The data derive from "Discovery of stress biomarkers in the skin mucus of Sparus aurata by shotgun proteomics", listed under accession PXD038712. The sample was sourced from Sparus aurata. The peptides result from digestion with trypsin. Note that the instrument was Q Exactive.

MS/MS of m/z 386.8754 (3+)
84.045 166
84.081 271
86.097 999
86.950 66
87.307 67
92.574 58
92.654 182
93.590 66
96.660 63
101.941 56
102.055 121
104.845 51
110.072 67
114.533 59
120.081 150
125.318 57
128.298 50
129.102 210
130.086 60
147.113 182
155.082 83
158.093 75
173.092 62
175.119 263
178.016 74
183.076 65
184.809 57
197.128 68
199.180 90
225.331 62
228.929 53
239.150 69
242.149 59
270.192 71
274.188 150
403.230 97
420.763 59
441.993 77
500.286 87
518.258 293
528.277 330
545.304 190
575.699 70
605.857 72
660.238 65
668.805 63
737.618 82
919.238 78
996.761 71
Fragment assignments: 84.045 imm(E-H2O), 86.097 imm(L/I), 102.055 imm(E), 158.093 y1-NH3, 175.119 y1, 270.192 b2, 274.188 y2, 403.230 y3, 500.286 a4, 518.258 y4, 528.277 b4
Best hit: LREELDEVR, probability 99%
Chemical formula: C48H83N15O18
Precursor mass error: +0.3 ppm
Share of listed intensity explained: 45%
Bonds covered: 6 of 8
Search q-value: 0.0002
Protein's organism: Sparus aurata
Measured neutral mass: 1157.604 Da